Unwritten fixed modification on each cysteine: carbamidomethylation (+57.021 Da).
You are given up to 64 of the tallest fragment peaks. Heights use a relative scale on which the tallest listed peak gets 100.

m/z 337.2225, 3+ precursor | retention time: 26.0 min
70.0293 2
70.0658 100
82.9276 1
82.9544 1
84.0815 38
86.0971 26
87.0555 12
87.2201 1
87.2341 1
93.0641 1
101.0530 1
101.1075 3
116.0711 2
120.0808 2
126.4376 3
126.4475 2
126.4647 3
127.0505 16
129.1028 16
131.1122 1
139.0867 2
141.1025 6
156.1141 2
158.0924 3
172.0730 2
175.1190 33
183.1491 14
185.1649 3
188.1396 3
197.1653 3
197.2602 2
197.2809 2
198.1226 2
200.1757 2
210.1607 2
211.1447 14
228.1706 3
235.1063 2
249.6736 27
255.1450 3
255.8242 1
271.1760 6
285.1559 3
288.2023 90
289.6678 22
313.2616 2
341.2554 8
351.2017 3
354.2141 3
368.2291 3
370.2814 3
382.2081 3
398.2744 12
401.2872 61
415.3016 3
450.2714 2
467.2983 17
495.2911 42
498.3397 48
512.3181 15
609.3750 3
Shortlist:
1. KVIGNPLLR: 0.99
Monoisotopic mass: 1008.6444 Da
Precursor mass error: +1.3 ppm
Share of listed intensity explained: 79%
Cleavages seen: 7 of 8
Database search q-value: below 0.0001
Measured neutral mass: 1008.646 Da
Peak annotations:
P immonium: 70.0658
K-NH3 immonium: 84.0815
L/I immonium: 86.0971
N immonium: 87.0555
a(1): 101.1075
y(1)-NH3: 158.0924
int GN: 172.0730
y(1): 175.1190
a(2): 200.1757
b(2)-H2O: 210.1607
b(2)-NH3: 211.1447
b(2): 228.1706
y(4)^2: 249.6736
y(2)-NH3: 271.1760
int IGN: 285.1559
y(2): 288.2023
a(3): 313.2616
b(3): 341.2554
a(4): 370.2814
int IGNP: 382.2081
b(4): 398.2744
y(3): 401.2872
b(5)-NH3: 495.2911
y(4): 498.3397
b(5): 512.3181
b(6): 609.3750

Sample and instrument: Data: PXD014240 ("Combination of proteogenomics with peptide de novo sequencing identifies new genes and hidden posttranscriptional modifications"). Sample source (organism): Sordaria macrospora. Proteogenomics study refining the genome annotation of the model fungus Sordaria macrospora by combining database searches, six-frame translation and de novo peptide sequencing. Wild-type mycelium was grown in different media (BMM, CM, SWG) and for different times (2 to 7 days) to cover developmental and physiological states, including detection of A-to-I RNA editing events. Experimental condition: strain: R19027 (wild type); genotype: wild type; genome: PRJNA391581; material: mycelium; time: 7 days; medium: BMM liquid medium; method: trypsin digestion, pH 8. Proteolytic enzyme: trypsin.